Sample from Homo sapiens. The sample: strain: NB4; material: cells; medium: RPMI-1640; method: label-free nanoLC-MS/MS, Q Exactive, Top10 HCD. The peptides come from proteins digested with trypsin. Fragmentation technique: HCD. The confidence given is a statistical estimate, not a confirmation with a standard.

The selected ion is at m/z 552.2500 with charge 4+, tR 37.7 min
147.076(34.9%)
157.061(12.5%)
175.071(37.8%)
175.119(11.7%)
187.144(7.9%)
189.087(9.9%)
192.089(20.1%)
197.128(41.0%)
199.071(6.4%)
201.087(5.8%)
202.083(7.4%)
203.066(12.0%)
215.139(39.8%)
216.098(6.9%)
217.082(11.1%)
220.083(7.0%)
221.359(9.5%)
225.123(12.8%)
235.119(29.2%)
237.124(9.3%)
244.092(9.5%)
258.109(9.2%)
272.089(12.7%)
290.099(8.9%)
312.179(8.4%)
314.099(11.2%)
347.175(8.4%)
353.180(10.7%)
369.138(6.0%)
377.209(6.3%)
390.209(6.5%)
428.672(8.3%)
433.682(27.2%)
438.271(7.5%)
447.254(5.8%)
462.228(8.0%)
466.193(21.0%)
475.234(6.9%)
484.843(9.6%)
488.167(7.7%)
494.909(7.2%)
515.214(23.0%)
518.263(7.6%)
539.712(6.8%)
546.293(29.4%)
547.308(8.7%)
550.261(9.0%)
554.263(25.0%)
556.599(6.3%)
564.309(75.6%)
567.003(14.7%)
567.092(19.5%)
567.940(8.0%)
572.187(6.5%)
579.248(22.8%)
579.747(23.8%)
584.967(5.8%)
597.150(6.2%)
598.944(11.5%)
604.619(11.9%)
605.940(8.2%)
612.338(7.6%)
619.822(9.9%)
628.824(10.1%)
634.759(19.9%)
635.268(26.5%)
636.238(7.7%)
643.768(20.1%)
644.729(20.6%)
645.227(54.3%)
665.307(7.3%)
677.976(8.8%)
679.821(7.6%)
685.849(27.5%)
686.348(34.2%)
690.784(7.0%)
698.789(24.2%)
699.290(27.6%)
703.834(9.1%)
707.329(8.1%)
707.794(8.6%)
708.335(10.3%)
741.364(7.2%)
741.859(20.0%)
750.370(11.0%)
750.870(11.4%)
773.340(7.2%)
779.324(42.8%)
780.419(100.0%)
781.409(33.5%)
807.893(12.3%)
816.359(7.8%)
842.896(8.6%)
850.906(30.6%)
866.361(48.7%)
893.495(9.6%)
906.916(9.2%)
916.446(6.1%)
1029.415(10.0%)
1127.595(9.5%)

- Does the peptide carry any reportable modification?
  No.

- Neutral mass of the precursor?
  Evaluating 4 × (m/z − 1.00728) gives 2204.971 Da.

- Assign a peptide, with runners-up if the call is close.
  SSDSESNENEPHLPHGVSQR 99%

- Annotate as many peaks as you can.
  175.119 y1 +R
390.209 y3 +SQ
546.293 y5 +GV
780.419 y7 +PH
893.495 y8 +L
447.254 y8^2
1127.595 y10 +PH
564.309 y10^2
628.824 y11^2 +E
685.849 y12^2 +N
750.370 y13^2 +E
850.906 y15^2 +SN
677.976 y18^3 +DSE
175.071 b2 +SS
290.099 b3 +D
635.268 b18^3
619.822 y11-H2O^2
741.364 y13-H2O^2
741.859 y13-NH3^2
906.916 y16-NH3^2
157.061 b2-H2O
272.089 b3-H2O
488.167 b5-H2O
147.076 a2
686.348 y12^2 iso1
750.870 y13^2 iso1

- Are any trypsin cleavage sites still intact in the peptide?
  Count: 0.

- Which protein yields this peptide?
  Zinc phosphodiesterase ELAC protein 2 (ELAC2, Q9BQ52), residues 212 to 231.

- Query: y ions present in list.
  y1, y3, y5, y7, y8, y10, y11, y12, y13, y15 and y18.

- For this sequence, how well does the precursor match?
  Theoretical m/z 552.2493; mass error +1.2 ppm.